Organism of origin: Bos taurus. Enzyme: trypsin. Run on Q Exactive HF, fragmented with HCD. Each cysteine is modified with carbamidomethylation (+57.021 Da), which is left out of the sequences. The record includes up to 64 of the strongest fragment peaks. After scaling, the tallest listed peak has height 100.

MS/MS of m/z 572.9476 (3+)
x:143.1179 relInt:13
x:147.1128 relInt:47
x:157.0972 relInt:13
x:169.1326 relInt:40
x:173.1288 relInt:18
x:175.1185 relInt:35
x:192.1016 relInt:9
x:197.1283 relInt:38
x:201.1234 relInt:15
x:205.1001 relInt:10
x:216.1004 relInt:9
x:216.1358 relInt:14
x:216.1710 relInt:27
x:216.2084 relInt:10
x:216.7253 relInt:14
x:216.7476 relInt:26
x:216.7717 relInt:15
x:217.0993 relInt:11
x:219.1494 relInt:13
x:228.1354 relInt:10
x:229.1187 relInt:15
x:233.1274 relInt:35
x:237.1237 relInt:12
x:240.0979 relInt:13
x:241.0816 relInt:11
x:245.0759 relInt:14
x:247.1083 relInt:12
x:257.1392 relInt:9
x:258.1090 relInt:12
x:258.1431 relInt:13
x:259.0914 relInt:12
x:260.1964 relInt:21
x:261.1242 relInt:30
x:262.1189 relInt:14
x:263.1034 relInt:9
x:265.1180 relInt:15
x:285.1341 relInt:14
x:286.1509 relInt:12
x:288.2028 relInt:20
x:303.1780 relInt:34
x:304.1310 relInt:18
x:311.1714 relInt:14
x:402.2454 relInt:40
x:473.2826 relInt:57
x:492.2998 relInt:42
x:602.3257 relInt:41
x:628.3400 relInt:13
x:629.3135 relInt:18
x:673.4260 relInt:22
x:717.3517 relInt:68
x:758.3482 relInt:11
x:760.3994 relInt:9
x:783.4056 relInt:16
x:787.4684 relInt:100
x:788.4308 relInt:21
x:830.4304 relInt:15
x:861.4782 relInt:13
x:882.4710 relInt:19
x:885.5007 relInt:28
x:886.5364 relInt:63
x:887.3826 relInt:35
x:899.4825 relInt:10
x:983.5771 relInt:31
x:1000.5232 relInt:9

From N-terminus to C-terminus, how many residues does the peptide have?
Number of residues: 14.

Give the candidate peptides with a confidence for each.
KEELEEELDEAVQR
How sure: near certain, 99%

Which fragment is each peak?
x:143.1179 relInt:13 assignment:none
x:147.1128 relInt:47 assignment:none
x:157.0972 relInt:13 assignment:none
x:169.1326 relInt:40 assignment:none
x:173.1288 relInt:18 assignment:none
x:175.1185 relInt:35 assignment:y1
x:192.1016 relInt:9 assignment:none
x:197.1283 relInt:38 assignment:none
x:201.1234 relInt:15 assignment:none
x:205.1001 relInt:10 assignment:none
x:216.1004 relInt:9 assignment:none
x:216.1358 relInt:14 assignment:none
x:216.1710 relInt:27 assignment:none
x:216.2084 relInt:10 assignment:none
x:216.7253 relInt:14 assignment:none
x:216.7476 relInt:26 assignment:none
x:216.7717 relInt:15 assignment:none
x:217.0993 relInt:11 assignment:none
x:219.1494 relInt:13 assignment:none
x:228.1354 relInt:10 assignment:none
x:229.1187 relInt:15 assignment:none
x:233.1274 relInt:35 assignment:none
x:237.1237 relInt:12 assignment:none
x:240.0979 relInt:13 assignment:none
x:241.0816 relInt:11 assignment:none
x:245.0759 relInt:14 assignment:none
x:247.1083 relInt:12 assignment:none
x:257.1392 relInt:9 assignment:none
x:258.1090 relInt:12 assignment:none
x:258.1431 relInt:13 assignment:b2
x:259.0914 relInt:12 assignment:none
x:260.1964 relInt:21 assignment:none
x:261.1242 relInt:30 assignment:none
x:262.1189 relInt:14 assignment:none
x:263.1034 relInt:9 assignment:none
x:265.1180 relInt:15 assignment:none
x:285.1341 relInt:14 assignment:none
x:286.1509 relInt:12 assignment:y2-NH3
x:288.2028 relInt:20 assignment:none
x:303.1780 relInt:34 assignment:y2
x:304.1310 relInt:18 assignment:none
x:311.1714 relInt:14 assignment:none
x:402.2454 relInt:40 assignment:y3
x:473.2826 relInt:57 assignment:y4
x:492.2998 relInt:42 assignment:none
x:602.3257 relInt:41 assignment:y5
x:628.3400 relInt:13 assignment:none
x:629.3135 relInt:18 assignment:b5
x:673.4260 relInt:22 assignment:none
x:717.3517 relInt:68 assignment:y6
x:758.3482 relInt:11 assignment:b6
x:760.3994 relInt:9 assignment:none
x:783.4056 relInt:16 assignment:none
x:787.4684 relInt:100 assignment:none
x:788.4308 relInt:21 assignment:none
x:830.4304 relInt:15 assignment:y7
x:861.4782 relInt:13 assignment:none
x:882.4710 relInt:19 assignment:none
x:885.5007 relInt:28 assignment:none
x:886.5364 relInt:63 assignment:none
x:887.3826 relInt:35 assignment:none
x:899.4825 relInt:10 assignment:none
x:983.5771 relInt:31 assignment:none
x:1000.5232 relInt:9 assignment:none

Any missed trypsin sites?
No cut occurred after K1, so the count is 1.

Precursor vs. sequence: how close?
Compared with the calculated m/z (572.9477), the error amounts to -0.2 ppm.

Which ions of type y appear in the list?
y1, y2, y3, y4, y5, y6 and y7.